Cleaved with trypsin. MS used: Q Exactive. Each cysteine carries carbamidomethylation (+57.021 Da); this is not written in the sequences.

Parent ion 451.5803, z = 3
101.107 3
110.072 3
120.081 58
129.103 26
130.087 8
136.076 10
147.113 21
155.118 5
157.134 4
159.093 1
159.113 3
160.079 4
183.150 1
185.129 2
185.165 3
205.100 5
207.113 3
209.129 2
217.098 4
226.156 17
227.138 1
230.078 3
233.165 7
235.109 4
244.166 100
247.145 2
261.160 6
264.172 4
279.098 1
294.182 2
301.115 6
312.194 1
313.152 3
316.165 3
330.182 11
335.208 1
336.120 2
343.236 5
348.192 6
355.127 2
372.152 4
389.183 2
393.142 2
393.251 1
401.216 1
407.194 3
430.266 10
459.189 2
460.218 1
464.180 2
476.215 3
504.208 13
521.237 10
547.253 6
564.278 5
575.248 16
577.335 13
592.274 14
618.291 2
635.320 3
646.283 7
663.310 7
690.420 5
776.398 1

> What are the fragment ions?
147.11 y1
244.17 y2
343.24 y3
430.27 y4
577.34 y5
690.42 y6
407.19 b3
521.24 b4
592.27 b5
663.31 b6
776.40 b7
129.10 y1-18
130.09 y1-17
226.16 y2-18
227.14 y2-17
389.18 b3-18
504.21 b4-17
575.25 b5-17
646.28 b6-17
101.11 a1
264.17 a2
564.28 a5
635.32 a6
157.13 internal AL-28
185.13 internal AL
207.11 internal FS-28
217.10 internal FS-18
230.08 internal DN
233.17 internal LF-28
235.11 internal FS
261.16 internal LF
279.10 internal YD
301.12 internal DNA
330.18 internal LFS-18
348.19 internal LFS
372.15 internal DNAA
393.14 internal YDN
464.18 internal YDNA
120.08 imm. F
136.08 imm. Y

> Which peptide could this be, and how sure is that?
#1 KYDNAALFSVPK - 99%

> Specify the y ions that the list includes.
y1, y2, y3, y4, y5 and y6.

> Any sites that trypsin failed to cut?
1, after K1.

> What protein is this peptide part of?
Large ribosomal subunit protein uL1 (rplA, A0AA87NLR8, Treponema medium), residues 13 to 24.

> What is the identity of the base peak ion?
The signal at m/z 244.166 is annotated y2: the last 2 residues (PK), charge 1+.